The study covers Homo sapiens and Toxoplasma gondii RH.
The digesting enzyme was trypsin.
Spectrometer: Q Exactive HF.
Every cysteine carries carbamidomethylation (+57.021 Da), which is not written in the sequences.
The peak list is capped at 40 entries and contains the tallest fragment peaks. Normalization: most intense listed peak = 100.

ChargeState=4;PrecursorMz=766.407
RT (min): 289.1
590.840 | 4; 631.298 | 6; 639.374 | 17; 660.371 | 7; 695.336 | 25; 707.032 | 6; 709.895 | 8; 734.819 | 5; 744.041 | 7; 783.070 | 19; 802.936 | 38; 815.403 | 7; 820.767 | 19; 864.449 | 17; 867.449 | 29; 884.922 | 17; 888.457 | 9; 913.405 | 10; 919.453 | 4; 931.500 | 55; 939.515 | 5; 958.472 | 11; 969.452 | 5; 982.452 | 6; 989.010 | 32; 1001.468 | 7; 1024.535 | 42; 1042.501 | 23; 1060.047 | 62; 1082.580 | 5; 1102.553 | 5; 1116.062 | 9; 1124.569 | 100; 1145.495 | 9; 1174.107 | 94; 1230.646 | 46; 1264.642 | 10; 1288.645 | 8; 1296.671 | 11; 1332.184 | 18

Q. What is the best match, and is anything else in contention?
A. {"LTSVAMLVEAADKEGEVFSGPVYLRPQR": "confident, 99%"}

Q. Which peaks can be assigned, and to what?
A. 660.371 -> y11^2; 709.895 -> y12^2; 802.936 -> y14^2; 867.449 -> y15^2; 931.500 -> y16^2; 989.010 -> y17^2; 1024.535 -> y18^2; 1060.047 -> y19^2; 707.032 -> y19^3; 1124.569 -> y20^2; 1174.107 -> y21^2; 783.070 -> y21^3; 1230.646 -> y22^2; 820.767 -> y22^3; 864.449 -> y23^3; 1116.062 -> b22^2; 1332.184 -> b25^2; 888.457 -> b25^3

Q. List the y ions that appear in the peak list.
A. y11, y12, y14, y15, y16, y17, y18, y19, y20, y21, y22 and y23.

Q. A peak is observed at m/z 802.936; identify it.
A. The m/z 802.936 peak is y14^2, meaning the last 14 residues (GEVFSGPVYLRPQR), charge 2+.

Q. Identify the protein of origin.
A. Nuclear factor NF7 (BN1205_002980, B9QD54, Toxoplasma gondii), residues 83 to 110.